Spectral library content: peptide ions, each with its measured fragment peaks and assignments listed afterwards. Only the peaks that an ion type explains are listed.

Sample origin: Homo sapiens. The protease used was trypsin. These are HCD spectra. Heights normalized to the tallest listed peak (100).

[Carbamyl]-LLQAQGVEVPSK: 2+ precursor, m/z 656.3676
147.112	10	y1
157.097	34	b1
200.102	6	int QA
234.144	11	y2
242.149	26	int LQ
270.181	23	b2
286.139	5	int GVE
313.186	15	y3-H2O
328.161	5	int QAQ
331.197	100	y3
398.239	17	b3
414.198	5	int QGVE
430.265	18	y4
469.280	15	b4
512.775	13	y10-H2O 2+
559.310	12	y5
654.357	14	b6
658.373	5	y6
715.397	38	y7
753.424	5	b7
825.449	6	y8-H2O
826.429	15	y8-NH3
843.458	23	y8
914.492	55	y9
1025.528	13	y10-NH3
1042.553	17	y10
1155.644	6	y11
Confidence in the match: almost certain, 99%